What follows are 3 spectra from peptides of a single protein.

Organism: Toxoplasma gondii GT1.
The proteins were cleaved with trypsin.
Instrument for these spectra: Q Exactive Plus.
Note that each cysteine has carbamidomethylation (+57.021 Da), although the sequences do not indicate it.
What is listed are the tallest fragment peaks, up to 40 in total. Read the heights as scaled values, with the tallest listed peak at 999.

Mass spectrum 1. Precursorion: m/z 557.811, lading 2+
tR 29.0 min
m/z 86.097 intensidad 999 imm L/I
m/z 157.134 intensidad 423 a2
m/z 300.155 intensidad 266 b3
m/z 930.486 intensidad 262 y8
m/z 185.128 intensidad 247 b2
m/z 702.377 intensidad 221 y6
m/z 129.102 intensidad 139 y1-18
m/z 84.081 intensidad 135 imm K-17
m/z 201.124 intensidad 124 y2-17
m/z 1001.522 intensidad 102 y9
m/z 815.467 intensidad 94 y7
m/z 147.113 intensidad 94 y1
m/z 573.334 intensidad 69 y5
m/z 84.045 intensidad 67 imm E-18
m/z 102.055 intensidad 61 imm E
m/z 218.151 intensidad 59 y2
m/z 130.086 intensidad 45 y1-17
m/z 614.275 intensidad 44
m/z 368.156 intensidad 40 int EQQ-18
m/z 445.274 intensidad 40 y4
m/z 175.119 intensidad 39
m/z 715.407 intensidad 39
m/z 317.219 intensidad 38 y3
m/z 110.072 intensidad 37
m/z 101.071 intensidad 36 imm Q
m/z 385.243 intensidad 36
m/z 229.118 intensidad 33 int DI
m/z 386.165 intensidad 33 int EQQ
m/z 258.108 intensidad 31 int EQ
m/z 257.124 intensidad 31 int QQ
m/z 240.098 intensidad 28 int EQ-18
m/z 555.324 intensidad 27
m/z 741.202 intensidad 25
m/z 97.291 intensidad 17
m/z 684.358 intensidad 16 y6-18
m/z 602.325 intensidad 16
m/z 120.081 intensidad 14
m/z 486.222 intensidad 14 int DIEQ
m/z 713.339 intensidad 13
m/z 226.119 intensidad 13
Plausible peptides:
* LADIEQQVAK 99%

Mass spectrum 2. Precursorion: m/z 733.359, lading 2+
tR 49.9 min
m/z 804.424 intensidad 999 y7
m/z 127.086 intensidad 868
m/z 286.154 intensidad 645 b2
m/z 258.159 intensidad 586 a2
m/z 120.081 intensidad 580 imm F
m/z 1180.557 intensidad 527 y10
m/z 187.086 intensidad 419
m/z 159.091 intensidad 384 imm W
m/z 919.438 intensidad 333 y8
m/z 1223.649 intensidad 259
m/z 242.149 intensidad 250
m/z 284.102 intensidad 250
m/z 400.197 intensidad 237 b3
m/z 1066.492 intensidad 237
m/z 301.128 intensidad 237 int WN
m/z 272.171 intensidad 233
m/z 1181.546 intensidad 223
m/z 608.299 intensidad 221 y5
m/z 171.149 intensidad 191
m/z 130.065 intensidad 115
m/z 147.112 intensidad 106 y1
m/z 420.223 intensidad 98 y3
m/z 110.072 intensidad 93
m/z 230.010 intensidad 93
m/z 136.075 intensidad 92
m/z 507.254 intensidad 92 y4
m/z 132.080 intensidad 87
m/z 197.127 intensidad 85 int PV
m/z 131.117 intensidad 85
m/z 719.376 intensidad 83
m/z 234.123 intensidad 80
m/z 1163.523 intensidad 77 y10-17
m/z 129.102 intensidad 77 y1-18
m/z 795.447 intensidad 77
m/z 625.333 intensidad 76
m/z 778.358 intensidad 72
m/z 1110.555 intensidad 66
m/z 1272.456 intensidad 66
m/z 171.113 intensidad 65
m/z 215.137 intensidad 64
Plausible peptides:
* VWNFDPVTSSWK 99%

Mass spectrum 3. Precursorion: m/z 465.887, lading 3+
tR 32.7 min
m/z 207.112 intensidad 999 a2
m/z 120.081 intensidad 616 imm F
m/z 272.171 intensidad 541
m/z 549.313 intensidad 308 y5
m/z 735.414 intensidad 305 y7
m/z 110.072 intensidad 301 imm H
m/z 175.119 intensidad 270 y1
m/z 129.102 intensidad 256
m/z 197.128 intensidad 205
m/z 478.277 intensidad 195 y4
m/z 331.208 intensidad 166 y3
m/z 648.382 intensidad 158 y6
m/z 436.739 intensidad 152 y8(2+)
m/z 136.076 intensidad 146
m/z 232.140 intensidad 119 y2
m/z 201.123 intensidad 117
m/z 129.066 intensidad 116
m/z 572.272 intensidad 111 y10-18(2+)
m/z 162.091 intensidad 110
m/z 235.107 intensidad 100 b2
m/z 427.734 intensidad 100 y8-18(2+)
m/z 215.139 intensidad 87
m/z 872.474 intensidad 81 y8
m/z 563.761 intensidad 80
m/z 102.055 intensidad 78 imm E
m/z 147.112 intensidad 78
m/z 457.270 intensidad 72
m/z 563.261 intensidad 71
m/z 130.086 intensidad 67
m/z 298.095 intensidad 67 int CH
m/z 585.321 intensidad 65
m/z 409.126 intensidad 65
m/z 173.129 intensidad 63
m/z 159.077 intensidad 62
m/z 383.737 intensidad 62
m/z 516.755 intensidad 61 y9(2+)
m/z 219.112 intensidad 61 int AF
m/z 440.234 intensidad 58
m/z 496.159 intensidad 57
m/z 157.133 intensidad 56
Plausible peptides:
* SFECHSVAFVGR 99%

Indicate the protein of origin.
Kelch repeat-containing protein (TGGT1_321420, A0A125YHQ0).

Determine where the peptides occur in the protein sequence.
SFECHSVAFVGR (63-74), VWNFDPVTSSWK (163-174), LADIEQQVAK (442-451).

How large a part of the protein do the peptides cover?
Residues covered: 34; residues in the protein: 554; coverage: 6%.